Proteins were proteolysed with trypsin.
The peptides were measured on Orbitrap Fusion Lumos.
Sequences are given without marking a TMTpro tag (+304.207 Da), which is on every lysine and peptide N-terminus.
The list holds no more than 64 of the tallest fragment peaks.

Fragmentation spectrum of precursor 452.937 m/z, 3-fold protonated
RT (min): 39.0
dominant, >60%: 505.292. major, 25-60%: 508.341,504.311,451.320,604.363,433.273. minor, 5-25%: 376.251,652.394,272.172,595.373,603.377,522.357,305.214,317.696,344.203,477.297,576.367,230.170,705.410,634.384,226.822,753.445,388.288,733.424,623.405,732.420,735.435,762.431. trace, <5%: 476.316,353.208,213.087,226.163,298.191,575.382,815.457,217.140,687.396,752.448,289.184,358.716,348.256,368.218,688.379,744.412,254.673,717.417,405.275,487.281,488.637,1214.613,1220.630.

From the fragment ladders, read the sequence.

Precursor m/z 452.937 at 3+ works out to 1355.789 Da neutral mass.

y series from the C-terminal end, starting value H2O + H+ (19.018):
y1 451.320: +432.302 = K(+304.21)
y2 508.341: +57.021 = G
y3 595.373: +87.032 = S
y4 652.394: +57.021 = G
y5 753.445: +101.051 = T
Gap from the last y ion to MH+: 603.35 = a gap, perhaps L/I + W, after taking off the terminal +304.21

b ladder, read from the N-terminal end, beginning with a proton (1.007):
b1 376.251: +375.244 = A with the terminal +304.21
b2 505.292: +129.041 = E
b3 604.363: +99.071 = V
b4 705.410: +101.047 = T
b5 762.431: +57.021 = G
From the last b ion up to MH+ less water: 576.35 = residues not identified by this step

The matched peptide is AEVTGSGK, calculated mass 1355.791 Da.

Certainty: 99%
Fragment matches:
451.320 → y1
226.163 → y1(2+)
508.341 → y2
254.673 → y2(2+)
595.373 → y3
298.191 → y3(2+)
652.394 → y4
753.445 → y5
376.251 → b1
505.292 → b2
604.363 → b3
705.410 → b4
762.431 → b5
289.184 → y3-H2O(2+)
634.384 → y4-H2O
317.696 → y4-H2O(2+)
735.435 → y5-H2O
368.218 → y5-H2O(2+)
487.281 → b2-H2O
687.396 → b4-H2O
348.256 → a1
477.297 → a2
576.367 → a3
305.214 → intact tag